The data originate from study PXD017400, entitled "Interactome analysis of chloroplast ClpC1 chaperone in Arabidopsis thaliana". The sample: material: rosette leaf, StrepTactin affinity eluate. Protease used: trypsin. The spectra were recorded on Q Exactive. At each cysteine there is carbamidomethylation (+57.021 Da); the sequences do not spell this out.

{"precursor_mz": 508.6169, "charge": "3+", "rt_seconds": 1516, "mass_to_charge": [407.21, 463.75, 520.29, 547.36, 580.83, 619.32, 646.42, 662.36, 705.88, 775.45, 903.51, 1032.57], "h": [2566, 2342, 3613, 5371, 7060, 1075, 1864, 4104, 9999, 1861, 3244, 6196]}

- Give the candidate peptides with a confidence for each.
  LSYKEQEVSLLSK
How sure: 99%
Alternatives: n/a

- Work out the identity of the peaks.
  y12²⁺ 705.88; y10²⁺ 580.83; y9 1032.57; y11²⁺ 662.36; y8 903.51; y6 646.42; y7 775.45

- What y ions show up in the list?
  y6, y7, y8, y9, y10, y11 and y12.

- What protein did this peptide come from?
  N-terminal acetyltransferase A complex auxiliary subunit NAA15 (NAA15, Q8VZM1), residues 223 to 235 (other genes whose proteins hold it: 1).

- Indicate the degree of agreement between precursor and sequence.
  Theoretical m/z = 508.6154, thus error = +3.0 ppm.